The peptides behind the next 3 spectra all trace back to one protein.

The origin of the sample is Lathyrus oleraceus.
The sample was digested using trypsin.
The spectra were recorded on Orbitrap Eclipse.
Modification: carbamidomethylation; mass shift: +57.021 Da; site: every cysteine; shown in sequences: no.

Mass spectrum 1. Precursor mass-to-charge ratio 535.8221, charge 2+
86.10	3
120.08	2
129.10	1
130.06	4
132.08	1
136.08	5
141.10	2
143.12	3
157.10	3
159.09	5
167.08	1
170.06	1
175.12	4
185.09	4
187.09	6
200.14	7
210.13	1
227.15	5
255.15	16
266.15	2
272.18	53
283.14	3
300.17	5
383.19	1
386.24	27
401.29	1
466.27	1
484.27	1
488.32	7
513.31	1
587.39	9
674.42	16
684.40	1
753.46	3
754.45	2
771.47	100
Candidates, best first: {"WIPSVSLIR": "99%"}
What each peak is: 175.12 y1, 401.29 y3, 488.32 y4, 587.39 y5, 674.42 y6, 771.47 y7, 386.24 y7^2, 300.17 b2, 753.46 y7-H2O, 754.45 y7-NH3, 272.18 a2, 157.10 int(PS-CO), 167.08 int(PS-H2O), 185.09 int(PS), 484.27 int(PSVSL), 86.10 immonium L/I, 159.09 immonium W

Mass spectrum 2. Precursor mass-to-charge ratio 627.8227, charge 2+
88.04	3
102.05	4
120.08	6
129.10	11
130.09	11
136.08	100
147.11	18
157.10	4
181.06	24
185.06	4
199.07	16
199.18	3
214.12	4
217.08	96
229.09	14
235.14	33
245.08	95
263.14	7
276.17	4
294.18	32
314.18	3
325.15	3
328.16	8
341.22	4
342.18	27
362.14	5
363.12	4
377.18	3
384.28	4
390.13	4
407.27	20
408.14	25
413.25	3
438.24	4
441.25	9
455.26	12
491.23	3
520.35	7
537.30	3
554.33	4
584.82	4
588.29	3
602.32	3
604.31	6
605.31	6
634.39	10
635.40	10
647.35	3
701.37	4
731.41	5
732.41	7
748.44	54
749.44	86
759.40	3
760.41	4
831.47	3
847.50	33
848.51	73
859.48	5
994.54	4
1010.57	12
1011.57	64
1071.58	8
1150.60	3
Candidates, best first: {"DEYVNNLLFK": "99%"}
What each peak is: 147.11 y1, 294.18 y2, 407.27 y3, 520.35 y4, 634.39 y5, 748.44 y6, 847.50 y7, 1010.57 y8, 245.08 b2, 408.14 b3, 129.10 y1-H2O, 130.09 y1-NH3, 276.17 y2-H2O, 731.41 y6-NH3, 390.13 b3-H2O, 88.04 a1, 217.08 a2, 214.12 int(VN), 229.09 int(NN), 235.14 int(YV-CO), 263.14 int(YV), 328.16 int(VNN), 341.22 int(NLL), 342.18 int(NNL), 377.18 int(YVN), 441.25 int(VNNL), 455.26 int(NNLL), 491.23 int(YVNN), 102.05 immonium E, 120.08 immonium F, 136.08 immonium Y

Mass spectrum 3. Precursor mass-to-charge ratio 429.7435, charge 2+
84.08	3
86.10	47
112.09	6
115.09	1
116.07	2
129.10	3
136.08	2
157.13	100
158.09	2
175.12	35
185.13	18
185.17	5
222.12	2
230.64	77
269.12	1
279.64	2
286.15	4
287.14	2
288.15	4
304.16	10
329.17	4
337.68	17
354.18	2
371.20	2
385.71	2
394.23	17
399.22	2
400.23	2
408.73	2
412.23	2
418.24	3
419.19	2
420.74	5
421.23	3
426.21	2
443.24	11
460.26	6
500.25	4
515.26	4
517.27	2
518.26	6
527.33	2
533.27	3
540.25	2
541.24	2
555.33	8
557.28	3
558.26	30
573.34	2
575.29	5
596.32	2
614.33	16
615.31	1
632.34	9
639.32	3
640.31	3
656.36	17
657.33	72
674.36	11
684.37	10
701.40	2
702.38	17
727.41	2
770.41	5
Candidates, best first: {"AIVDRER": "99%"}
What each peak is: 175.12 y1, 304.16 y2, 460.26 y3, 575.29 y4, 288.15 y4^2, 674.36 y5, 337.68 y5^2, 394.23 y6^2, 185.13 b2, 399.22 b4, 555.33 b5, 684.37 b6, 158.09 y1-NH3, 286.15 y2-H2O, 287.14 y2-NH3, 443.24 y3-NH3, 557.28 y4-H2O, 558.26 y4-NH3, 279.64 y4-NH3^2, 657.33 y5-NH3, 329.17 y5-NH3^2, 770.41 y6-NH3, 385.71 y6-NH3^2, 157.13 a2, 527.33 a5, 420.74 parent-H2O^2, 421.23 parent-NH3^2, 371.20 int(VDR), 500.25 int(VDRE), 86.10 immonium L/I, 112.09 immonium R-NH3

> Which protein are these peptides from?
ABC transporter G member 7 (KIW84_065945, A0A9D5A819, Pisum sativum).

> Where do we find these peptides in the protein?
DEYVNNLLFK (280-289), AIVDRER (599-605), WIPSVSLIR (712-720).

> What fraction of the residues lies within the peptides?
The covered part amounts to 26 of 850 residues (3%).